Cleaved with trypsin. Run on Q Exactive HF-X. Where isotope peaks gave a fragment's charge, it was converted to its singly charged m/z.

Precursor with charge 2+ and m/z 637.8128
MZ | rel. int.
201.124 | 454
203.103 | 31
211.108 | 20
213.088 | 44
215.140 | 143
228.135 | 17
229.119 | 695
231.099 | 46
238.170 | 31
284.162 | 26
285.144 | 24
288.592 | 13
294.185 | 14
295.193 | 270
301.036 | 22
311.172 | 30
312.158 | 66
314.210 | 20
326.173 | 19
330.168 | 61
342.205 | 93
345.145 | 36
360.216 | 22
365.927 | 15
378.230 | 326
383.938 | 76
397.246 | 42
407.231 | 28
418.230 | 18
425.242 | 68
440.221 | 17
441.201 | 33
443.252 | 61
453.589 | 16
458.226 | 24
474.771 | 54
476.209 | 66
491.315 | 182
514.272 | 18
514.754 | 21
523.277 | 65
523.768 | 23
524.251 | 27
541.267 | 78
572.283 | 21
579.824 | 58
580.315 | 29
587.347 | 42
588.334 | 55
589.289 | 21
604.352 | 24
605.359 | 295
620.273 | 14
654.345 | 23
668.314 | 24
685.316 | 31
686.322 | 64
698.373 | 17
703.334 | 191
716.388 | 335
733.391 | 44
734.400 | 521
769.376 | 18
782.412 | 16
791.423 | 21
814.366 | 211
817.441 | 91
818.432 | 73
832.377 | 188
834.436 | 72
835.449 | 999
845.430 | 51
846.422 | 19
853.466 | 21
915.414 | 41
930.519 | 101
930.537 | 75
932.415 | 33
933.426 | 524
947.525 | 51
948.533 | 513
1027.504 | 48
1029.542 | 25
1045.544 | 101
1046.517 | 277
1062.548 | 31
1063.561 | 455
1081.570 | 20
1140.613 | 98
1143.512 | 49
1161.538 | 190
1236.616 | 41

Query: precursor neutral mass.
1273.611 Da, obtained as 2 × (m/z − 1.00728).

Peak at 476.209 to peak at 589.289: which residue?
Subtraction gives 113.080, which matches the residue mass of leucine or isoleucine (L/I) (113.084).

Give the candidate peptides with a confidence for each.
LDLTENLT(+79.97)GSK(+4.03) [confident]

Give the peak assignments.
835.449 is y8-H3PO4+ | 229.119 is b2+ | 933.426 is y8+ | 734.400 is y7-H3PO4+ | 948.533 is y9-H3PO4+ | 1063.561 is y10-H3PO4+ | 201.124 is a2+ | 378.230 is y4-H3PO4+ | 605.359 is y6-H3PO4+ | 1046.517 is y9+ | 295.193 is y3+ | 814.366 is y7-H2O+ | 703.334 is y6+ | 1161.538 is y10+ | 832.377 is y7+ | 491.315 is y5-H3PO4+ | 215.140 is int(LT) | 342.205 is b3+ | 425.242 is b4-H2O+ | 476.209 is y4+ | 312.158 is int(DLT-H2O) | 443.252 is b4+ | 330.168 is int(DLT) | 474.771 is y9-H3PO4++ | 231.099 is int(TE) | 213.088 is int(TE-H2O) | 915.414 is y8-H2O+ | 345.145 is int(TEN) | 238.170 is y2+ | 203.103 is int(TE-CO) | 458.226 is int(LTEN) | 514.754 is y9-H2O++ | 589.289 is y5+ | 211.108 is b2-H2O+ | 314.210 is a3+ | 418.230 is y8-H3PO4++ | 228.135 is int(NL)

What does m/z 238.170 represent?
The peak at m/z 238.170 belongs to y2+, i.e. the last 2 residues (SK), charge 1+.

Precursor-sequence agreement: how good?
The m/z calculates to 637.8125, so the error is +0.5 ppm.

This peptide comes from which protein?
Proliferation marker protein Ki-67 (MKI67, P46013), residues 1320 to 1330.